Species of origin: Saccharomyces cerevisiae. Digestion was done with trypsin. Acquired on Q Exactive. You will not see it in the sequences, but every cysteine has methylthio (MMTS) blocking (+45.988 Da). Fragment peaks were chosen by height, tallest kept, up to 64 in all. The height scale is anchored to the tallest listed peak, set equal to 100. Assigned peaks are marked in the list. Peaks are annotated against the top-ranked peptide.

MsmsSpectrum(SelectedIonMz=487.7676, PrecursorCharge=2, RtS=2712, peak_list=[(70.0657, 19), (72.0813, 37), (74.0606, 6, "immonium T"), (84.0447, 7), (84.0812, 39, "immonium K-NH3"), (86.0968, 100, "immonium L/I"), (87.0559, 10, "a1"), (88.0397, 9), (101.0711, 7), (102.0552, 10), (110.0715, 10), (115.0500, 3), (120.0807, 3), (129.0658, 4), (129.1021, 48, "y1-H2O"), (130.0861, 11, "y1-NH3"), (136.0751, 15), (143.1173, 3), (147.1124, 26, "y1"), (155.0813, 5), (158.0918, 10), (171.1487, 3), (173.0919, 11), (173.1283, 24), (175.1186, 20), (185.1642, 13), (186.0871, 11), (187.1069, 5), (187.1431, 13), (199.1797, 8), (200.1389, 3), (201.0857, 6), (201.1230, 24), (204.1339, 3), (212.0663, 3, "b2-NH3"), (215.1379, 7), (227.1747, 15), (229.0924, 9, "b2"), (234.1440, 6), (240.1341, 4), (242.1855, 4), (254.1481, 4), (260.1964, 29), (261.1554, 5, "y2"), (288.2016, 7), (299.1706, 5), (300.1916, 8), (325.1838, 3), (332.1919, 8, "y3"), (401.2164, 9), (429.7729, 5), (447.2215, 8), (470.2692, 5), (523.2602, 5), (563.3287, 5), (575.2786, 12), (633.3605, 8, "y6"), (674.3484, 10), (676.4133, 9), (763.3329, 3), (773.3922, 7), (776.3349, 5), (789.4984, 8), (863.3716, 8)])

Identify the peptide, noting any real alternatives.
NNLSTLANK
Chance of being right: 0.99
Likely also present: NAILYRPK, 2+, precursor 487.79. Ions: 186.0871 (b2), 299.1706 (b3), 563.3287 (y4), 676.4133 (y5), 789.4984 (y6)